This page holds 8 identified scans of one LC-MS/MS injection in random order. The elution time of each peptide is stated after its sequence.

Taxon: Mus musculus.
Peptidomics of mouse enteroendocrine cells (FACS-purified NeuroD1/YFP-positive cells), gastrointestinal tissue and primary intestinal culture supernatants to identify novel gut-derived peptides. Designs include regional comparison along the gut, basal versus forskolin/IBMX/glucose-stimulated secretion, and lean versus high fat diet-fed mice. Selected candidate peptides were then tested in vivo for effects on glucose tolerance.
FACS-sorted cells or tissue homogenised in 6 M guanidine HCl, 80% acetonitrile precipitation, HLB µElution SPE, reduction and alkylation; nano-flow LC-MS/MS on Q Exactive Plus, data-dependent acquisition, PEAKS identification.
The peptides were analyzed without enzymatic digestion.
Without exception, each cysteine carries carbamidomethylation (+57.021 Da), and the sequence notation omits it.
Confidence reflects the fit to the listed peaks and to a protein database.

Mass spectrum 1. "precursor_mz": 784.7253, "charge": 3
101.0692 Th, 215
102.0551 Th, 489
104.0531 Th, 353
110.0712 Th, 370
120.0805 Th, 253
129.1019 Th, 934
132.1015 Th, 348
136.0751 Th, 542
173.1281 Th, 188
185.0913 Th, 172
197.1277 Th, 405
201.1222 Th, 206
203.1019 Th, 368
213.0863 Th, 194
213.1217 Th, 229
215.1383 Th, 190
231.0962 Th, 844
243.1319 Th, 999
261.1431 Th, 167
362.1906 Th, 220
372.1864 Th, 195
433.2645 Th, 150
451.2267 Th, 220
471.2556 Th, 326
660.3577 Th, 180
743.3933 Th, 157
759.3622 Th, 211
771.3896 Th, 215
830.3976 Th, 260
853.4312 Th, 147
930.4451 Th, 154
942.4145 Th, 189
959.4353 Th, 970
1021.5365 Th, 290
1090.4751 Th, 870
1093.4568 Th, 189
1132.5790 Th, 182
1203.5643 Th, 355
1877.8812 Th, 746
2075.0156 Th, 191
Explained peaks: y1+ +L 132.1015, y2+ +E 261.1431, y3+ +T 362.1906, y9+ 1021.5365, b3+ +NKE 372.1864, b4+ +V 471.2556, b7+ +SSN 759.3622, b8+ +A 830.3976, b9+ +E 959.4353, b10+ +M 1090.4751, b11+ +I 1203.5643, b17+ 1877.8812, y2-H2O+ 243.1319, y10-NH3+ 1132.5790, b9-NH3+ 942.4145, b17-H2O++ 930.4451, internal-IT-H2O 197.1277, internal-TE-CO 203.1019, internal-TE-H2O 213.0863, internal-IT 215.1383, internal-TE 231.0962, Imm-Q 101.0692, Imm-E 102.0551, Imm-M 104.0531
Ranked matches:
  NKEVSSNAEMIQTSKTEITEL: near certain
Elution time: 48.6 minutes

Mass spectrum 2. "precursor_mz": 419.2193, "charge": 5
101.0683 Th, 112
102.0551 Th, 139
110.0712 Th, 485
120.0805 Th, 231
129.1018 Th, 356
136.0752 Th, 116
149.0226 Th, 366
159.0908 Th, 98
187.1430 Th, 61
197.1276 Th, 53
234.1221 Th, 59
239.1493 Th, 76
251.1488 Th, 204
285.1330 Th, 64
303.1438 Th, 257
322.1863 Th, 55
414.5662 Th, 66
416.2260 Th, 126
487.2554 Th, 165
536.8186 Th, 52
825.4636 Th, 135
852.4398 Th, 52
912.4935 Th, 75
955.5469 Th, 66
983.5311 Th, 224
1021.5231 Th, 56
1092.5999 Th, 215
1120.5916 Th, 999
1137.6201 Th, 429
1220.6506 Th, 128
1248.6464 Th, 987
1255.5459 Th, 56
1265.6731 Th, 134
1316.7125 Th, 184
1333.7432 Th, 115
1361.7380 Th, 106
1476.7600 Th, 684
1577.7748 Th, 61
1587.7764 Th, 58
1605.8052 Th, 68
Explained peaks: y2+ +HF 303.1438, y3+ +L 416.2260, b8+ 825.4636, b9+ +S 912.4935, b10+ +A 983.5311, b11+ +H 1120.5916, b12+ +Q 1248.6464, b13+ +I 1361.7380, b14+ +D 1476.7600, b15+ +E 1605.8052, y2-H2O+ 285.1330, b2-NH3+ 239.1493, b2-NH3++ 120.0805, b15-H2O+ 1587.7764, a11+ 1092.5999, a12+ 1220.6506, a13+ 1333.7432, internal-LH 251.1488, internal-ALH 322.1863, Imm-E 102.0551, Imm-H 110.0712
Ranked matches:
  VRLGARGDSAHQIDEALHF: near certain
Elution time: 44.7 minutes

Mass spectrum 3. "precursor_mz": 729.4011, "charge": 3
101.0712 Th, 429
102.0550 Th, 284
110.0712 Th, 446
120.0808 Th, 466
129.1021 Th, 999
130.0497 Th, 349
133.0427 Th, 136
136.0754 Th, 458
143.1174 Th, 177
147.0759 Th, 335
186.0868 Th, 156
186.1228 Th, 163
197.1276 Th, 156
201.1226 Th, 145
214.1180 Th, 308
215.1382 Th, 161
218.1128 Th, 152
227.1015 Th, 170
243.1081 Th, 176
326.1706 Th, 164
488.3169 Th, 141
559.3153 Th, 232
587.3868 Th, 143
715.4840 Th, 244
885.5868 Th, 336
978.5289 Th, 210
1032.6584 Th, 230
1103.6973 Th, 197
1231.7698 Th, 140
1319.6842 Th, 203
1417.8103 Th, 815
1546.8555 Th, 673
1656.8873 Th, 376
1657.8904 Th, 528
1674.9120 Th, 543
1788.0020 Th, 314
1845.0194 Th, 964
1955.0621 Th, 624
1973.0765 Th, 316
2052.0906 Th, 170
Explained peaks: y4+ 488.3169, y5+ +V 587.3868, y6+ +K 715.4840, y8+ +GI 885.5868, y9+ +F 1032.6584, y10+ +A 1103.6973, y13+ +GEQ 1417.8103, y14+ +E 1546.8555, y15+ +Q 1674.9120, y16+ +L 1788.0020, y17+ +G 1845.0194, y18+ +Q 1973.0765, b2+ +VN 214.1180, y15-H2O+ 1656.8873, y15-NH3+ 1657.8904, y18-H2O+ 1955.0621, y18-NH3++ 978.5289, a2+ 186.1228, internal-QG 186.0868, internal-SI 201.1226, internal-NQ 243.1081, Imm-Q 101.0712, Imm-E 102.0550, Imm-F 120.0808
Ranked matches:
  VNQGLQEGEQAFGIKVRSIL: near certain
Elution time: 59.7 minutes

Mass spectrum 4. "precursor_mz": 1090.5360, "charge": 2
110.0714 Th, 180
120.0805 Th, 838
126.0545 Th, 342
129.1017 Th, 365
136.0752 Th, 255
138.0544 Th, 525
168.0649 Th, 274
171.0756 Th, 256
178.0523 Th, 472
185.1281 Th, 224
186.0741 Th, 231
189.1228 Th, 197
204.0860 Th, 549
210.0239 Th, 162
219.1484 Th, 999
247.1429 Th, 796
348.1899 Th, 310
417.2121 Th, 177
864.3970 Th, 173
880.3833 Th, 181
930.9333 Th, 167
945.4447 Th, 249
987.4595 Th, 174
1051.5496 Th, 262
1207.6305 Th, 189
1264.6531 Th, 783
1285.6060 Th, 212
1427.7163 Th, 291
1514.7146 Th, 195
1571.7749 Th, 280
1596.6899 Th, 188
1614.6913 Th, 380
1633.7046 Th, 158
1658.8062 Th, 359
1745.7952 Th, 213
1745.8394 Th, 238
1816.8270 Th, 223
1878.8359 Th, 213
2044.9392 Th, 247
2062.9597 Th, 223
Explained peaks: y2+ +AV 189.1228, y11+ 1051.5496, y13+ +GV 1207.6305, y14+ +G 1264.6531, y15+ +Y 1427.7163, y17+ +GS 1571.7749, y18+ +S 1658.8062, y19+ +S 1745.8394, b2+ +FV 247.1429, b3+ +T 348.1899, b13+ 1285.6060, b20+ 1878.8359, b22+ +LA 2062.9597, b4-H2O+ 417.2121, b20-H2O++ 930.9333, b21-H2O++ 987.4595, b22-H2O+ 2044.9392, a2+ 219.1484, internal-LA 185.1281, Imm-F 120.0805, Imm-Y 136.0752
Ranked matches:
  FVTSSSGSYGGVRGGSFSGTLAV: near certain
Elution time: 55.4 minutes

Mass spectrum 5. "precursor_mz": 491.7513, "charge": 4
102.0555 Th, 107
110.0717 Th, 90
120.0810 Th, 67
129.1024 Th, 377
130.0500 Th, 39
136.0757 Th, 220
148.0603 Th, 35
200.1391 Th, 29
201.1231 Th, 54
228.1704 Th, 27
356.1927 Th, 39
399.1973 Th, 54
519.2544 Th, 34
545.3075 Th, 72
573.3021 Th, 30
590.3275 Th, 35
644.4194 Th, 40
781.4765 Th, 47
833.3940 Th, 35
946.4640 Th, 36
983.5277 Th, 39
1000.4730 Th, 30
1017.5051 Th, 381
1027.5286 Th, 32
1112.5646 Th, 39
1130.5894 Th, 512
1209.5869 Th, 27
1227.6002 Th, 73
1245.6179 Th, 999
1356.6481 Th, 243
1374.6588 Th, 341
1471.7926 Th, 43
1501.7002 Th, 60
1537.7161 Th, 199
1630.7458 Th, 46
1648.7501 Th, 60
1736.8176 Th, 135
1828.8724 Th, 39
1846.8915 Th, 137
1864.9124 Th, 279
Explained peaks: y1+ +E 148.0603, y8+ 946.4640, y9+ +A 1017.5051, y10+ +I 1130.5894, y11+ +D 1245.6179, y12+ +E 1374.6588, y13+ +Y 1537.7161, y14++ +Q 833.3940, y15+ +A 1736.8176, y16+ +K 1864.9124, b2+ +VK 228.1704, b5+ +AQY 590.3275, y1-H2O+ 130.0500, y9-NH3+ 1000.4730, y11-H2O+ 1227.6002, y12-H2O+ 1356.6481, y14-NH3+ 1648.7501, y16-H2O+ 1846.8915, b5-NH3+ 573.3021, internal-KA 200.1391, Imm-E 102.0555, Imm-Y 136.0757
Ranked matches:
  VKAQYEDIAQRSRAEAE: near certain
Elution time: 33.8 minutes

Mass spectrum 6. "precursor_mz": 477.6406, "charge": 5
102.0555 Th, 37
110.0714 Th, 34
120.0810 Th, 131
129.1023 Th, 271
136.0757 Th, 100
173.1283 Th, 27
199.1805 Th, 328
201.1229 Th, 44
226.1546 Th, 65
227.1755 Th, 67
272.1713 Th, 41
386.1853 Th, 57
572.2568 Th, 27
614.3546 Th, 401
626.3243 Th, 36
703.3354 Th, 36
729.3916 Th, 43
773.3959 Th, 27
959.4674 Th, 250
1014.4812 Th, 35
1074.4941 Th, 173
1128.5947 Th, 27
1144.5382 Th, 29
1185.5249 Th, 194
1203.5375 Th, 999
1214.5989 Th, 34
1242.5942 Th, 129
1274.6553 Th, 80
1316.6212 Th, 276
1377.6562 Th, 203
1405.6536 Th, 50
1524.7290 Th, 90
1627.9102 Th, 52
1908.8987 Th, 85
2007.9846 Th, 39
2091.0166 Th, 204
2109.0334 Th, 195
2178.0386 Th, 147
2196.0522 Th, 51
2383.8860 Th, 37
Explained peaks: b2+ +PK 226.1546, b3+ +C 386.1853, b8+ 1014.4812, b9++ +E 572.2568, b10+ +V 1242.5942, b11+ +Y 1405.6536, b11++ 703.3354, b15+ 1908.8987, b16+ +V 2007.9846, b17+ +T 2109.0334, b18+ +S 2196.0522, y6-H2O+ 614.3546, b17-H2O+ 2091.0166, b18-H2O+ 2178.0386, a10+ 1214.5989, a11+ 1377.6562, Imm-E 102.0555, Imm-F 120.0810, Imm-Y 136.0757
Ranked matches:
  PKCPKCDKEVYFAERVTSLG: near certain
Elution time: 42.5 minutes

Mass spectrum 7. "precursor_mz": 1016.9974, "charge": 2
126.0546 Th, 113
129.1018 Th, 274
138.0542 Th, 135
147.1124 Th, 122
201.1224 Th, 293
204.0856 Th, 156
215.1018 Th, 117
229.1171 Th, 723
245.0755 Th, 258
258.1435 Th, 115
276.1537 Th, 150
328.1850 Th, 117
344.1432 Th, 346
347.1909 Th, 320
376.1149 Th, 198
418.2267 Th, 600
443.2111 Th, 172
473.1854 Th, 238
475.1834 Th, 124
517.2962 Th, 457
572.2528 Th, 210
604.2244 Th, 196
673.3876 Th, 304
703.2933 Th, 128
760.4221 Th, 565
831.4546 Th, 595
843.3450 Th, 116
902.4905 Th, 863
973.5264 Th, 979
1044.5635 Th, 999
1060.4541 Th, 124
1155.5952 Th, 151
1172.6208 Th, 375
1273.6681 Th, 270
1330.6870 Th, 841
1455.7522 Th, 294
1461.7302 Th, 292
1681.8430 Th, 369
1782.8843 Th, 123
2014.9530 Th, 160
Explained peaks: y1+ +K 147.1124, y2+ +E 276.1537, y3+ +A 347.1909, y4+ +A 418.2267, y5+ +V 517.2962, y7+ +GV 673.3876, y8+ +S 760.4221, y9+ +A 831.4546, y10+ +A 902.4905, y11+ +A 973.5264, y12+ +A 1044.5635, y13+ +Q 1172.6208, y14+ +T 1273.6681, y15+ +G 1330.6870, y16+ +M 1461.7302, b2+ +VE 229.1171, b3+ +V 328.1850, b4+ +D 443.2111, b5+ +E 572.2528, b6+ +M 703.2933, b10+ 1060.4541, y1-H2O+ 129.1018, y2-H2O+ 258.1435, y13-NH3+ 1155.5952, b8-H2O+ 843.3450, a2+ 201.1224, internal-VD 215.1018, internal-DE 245.0755, internal-EVD 344.1432, internal-DEM 376.1149, internal-EVDE 473.1854, internal-VDEM 475.1834
Ranked matches:
  VEVDEMGTQAAAASGVVAAEK: near certain
Elution time: 51.4 minutes

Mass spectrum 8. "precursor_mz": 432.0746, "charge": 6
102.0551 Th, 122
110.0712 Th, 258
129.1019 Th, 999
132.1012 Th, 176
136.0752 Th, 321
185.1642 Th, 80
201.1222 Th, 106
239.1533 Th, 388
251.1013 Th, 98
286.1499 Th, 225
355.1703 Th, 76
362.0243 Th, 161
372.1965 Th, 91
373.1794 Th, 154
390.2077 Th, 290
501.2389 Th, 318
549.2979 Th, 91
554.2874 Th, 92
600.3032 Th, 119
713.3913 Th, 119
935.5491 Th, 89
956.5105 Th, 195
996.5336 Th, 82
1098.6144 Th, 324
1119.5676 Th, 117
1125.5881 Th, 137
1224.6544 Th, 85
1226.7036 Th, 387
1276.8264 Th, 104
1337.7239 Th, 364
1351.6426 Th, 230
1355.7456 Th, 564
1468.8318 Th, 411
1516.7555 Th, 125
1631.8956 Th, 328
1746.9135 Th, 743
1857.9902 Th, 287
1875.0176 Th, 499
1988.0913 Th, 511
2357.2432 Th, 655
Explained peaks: y1+ +L 132.1012, y8+ 935.5491, y9+ +Y 1098.6144, y10+ +K 1226.7036, y11+ +E 1355.7456, y12+ +L 1468.8318, y13+ +Y 1631.8956, y14+ +D 1746.9135, y15+ +K 1875.0176, y16+ +L 1988.0913, b2+ +RE 286.1499, b3+ +S 373.1794, b4+ +Q 501.2389, b5+ +V 600.3032, b6+ +L 713.3913, b8+ +KD 956.5105, b9+ +Y 1119.5676, b19+ 2357.2432, y11-H2O+ 1337.7239, y15-NH3+ 1857.9902, b3-H2O+ 355.1703, Imm-E 102.0551, Imm-H 110.0712, Imm-Y 136.0752
Ranked matches:
  RESQVLKDYLEKYPRSRAHVL: near certain
Elution time: 41.9 minutes